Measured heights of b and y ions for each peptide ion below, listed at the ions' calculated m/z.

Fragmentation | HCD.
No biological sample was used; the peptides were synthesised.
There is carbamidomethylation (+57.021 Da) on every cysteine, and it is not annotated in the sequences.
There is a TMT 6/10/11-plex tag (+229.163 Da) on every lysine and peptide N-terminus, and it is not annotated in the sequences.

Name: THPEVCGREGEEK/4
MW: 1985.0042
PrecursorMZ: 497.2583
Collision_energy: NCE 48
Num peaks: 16
234.64 80 b2++
331.22 999 b1
347.69 140 b4++
376.28 270 y1
468.28 849 b2
488.77 20 y6++
505.32 200 y2
517.28 80 y7++
597.29 180 y8++
634.36 40 y3
646.83 250 y9++
691.38 190 y4
694.37 20 b4
711.35 200 y10++
759.87 50 y11++
820.42 100 y5

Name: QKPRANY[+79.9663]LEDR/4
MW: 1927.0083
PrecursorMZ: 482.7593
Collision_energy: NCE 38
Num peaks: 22
175.12 999 y1
290.15 639 y2
323.55 220 b4+++
347.23 40 b5+++
358.25 569 b2++
385.25 250 b6+++
406.77 40 b3++
419.19 370 y3
466.25 440 b7+++
484.82 80 b4++
503.95 180 b8+++
524.27 50 y10+++
532.27 220 y4
546.96 310 b9+++
577.36 60 b6++
585.31 679 b10+++
607.27 60 y9++
698.88 80 b7++
755.42 30 b8++
775.30 90 y5
889.35 50 y6
960.38 80 y7

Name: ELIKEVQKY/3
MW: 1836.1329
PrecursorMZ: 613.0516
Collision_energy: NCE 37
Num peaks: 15
359.21 714 b1
471.82 285 b4++
472.30 714 b2
536.34 999 b5++
539.34 571 y2
585.38 714 b3
585.88 571 b6++
626.89 571 y6++
649.91 571 b7++
667.40 714 y3
683.43 428 y7++
739.97 856 y8++
766.47 571 y4
895.51 571 y5
1071.68 143 b5

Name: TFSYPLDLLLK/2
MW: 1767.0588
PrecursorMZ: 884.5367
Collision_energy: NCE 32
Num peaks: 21
331.22 320 b1
376.28 559 y1
478.29 240 b2
489.36 350 y2
520.85 20 y7++
565.32 480 b3
602.44 190 y3
715.53 629 y4
728.38 739 b4
825.43 40 b5
830.55 130 y5
938.52 80 b6
943.64 60 y6
1040.69 999 y7
1053.55 599 b7
1166.63 190 b8
1203.76 160 y8
1279.71 240 b9
1290.79 180 y9
1392.80 160 b10
1437.86 170 y10

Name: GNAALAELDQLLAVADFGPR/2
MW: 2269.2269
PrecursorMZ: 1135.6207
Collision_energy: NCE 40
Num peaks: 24
175.12 230 y1
272.17 50 y2
287.19 130 b1
329.19 100 y3
401.23 230 b2
472.27 380 b3
476.26 999 y4
543.31 509 b4
591.29 70 y5
656.39 330 b5
727.43 220 b6
856.47 290 b7
969.56 100 b8
1058.60 70 y10
1084.58 200 b9
1186.66 260 y11
1301.68 70 y12
1414.77 120 y13
1438.81 50 b12
1543.81 60 y14
1614.85 110 y15
1727.93 60 y16
1798.97 40 y17
1870.01 70 y18

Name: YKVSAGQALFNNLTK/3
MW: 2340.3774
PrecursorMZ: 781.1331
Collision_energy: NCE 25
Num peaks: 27
376.28 212 y1
425.28 30 b3++
477.32 545 y2
483.28 61 y6++
504.32 91 b5++
532.83 61 b6++
539.83 30 y7++
590.41 242 y3
596.86 212 b7++
632.38 605 b8++
688.92 999 b9++
704.45 272 y4
762.45 726 b10++
818.49 424 y5
819.47 515 b11++
876.50 424 b12++
933.04 575 b13++
965.56 424 y6
975.08 61 y14++
983.56 151 b14++
1078.65 151 y7
1149.68 91 y8
1192.71 61 b7
1263.75 91 b8
1334.76 30 y10
1376.83 61 b9
1523.90 30 b10

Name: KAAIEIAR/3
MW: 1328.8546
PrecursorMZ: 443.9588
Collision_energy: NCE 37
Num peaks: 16
175.12 769 y1
246.16 40 y2
294.22 90 b1++
329.74 140 b2++
359.24 100 y3
365.25 380 b3++
421.80 270 b4++
486.32 999 b5++
488.28 100 y4
542.86 190 b6++
578.38 90 b7++
601.37 120 y5
672.40 80 y6
729.50 30 b3
743.44 160 y7
971.63 90 b5

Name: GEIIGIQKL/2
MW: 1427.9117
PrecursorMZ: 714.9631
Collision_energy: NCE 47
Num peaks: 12
287.19 210 b1
416.23 999 b2
489.36 90 y2
529.32 370 b3
617.42 70 y3
642.40 140 b4
699.42 260 b5
730.50 20 y4
787.52 70 y5
812.51 50 b6
900.61 30 y6
940.57 20 b7

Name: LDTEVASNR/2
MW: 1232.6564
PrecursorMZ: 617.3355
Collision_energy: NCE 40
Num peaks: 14
175.12 999 y1
289.16 80 y2
343.25 230 b1
376.19 100 y3
447.23 120 y4
458.28 480 b2
546.30 270 y5
559.33 160 b3
675.34 40 y6
688.37 619 b4
776.39 310 y7
787.44 230 b5
858.48 100 b6
891.42 70 y8